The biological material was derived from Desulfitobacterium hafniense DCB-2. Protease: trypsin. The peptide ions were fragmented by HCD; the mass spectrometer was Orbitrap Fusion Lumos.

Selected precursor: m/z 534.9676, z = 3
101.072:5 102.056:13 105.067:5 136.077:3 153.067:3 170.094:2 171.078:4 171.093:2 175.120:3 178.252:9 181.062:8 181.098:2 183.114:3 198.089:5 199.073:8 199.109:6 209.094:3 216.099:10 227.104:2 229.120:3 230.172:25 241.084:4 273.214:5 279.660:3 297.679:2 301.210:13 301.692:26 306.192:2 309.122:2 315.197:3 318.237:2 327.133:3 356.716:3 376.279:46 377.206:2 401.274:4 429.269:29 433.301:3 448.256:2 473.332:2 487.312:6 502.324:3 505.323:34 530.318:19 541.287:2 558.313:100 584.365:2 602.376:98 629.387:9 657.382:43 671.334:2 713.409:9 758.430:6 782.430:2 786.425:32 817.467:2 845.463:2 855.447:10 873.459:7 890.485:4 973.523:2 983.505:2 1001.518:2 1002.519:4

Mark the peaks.
376.28 -> y1 +K[+229.1629] | 505.32 -> y2 +E | 602.38 -> y3 +P | 301.69 -> y3^2 | 817.47 -> y5 +SQ | 301.21 -> b1 +[+229.1629]-A | 429.27 -> b2 +Q | 558.31 -> b3 +E | 657.38 -> b4 +V | 786.43 -> b5 +E | 873.46 -> b6 +S | 1001.52 -> b7 +Q | 487.31 -> y2-18 | 584.37 -> y3-18 | 713.41 -> y4-17 | 356.72 -> y4-18^2 | 541.29 -> b3-17 | 855.45 -> b6-18 | 983.51 -> b7-18 | 273.21 -> a1 | 401.27 -> a2 | 530.32 -> a3 | 629.39 -> a4 | 758.43 -> a5 | 845.46 -> a6 | 973.52 -> a7 | 198.09 -> internal SQ-18 | 199.11 -> internal PE-28 | 209.09 -> internal PE-18 | 216.10 -> internal SQ | 227.10 -> internal PE | 229.12 -> internal EV | 101.07 -> Q immonium | 102.06 -> E immonium | 230.17 -> tag ion

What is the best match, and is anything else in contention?
[+229.1629]-AQEVESQPEK[+229.1629]
Reliability: almost certain
Alternatives: n/a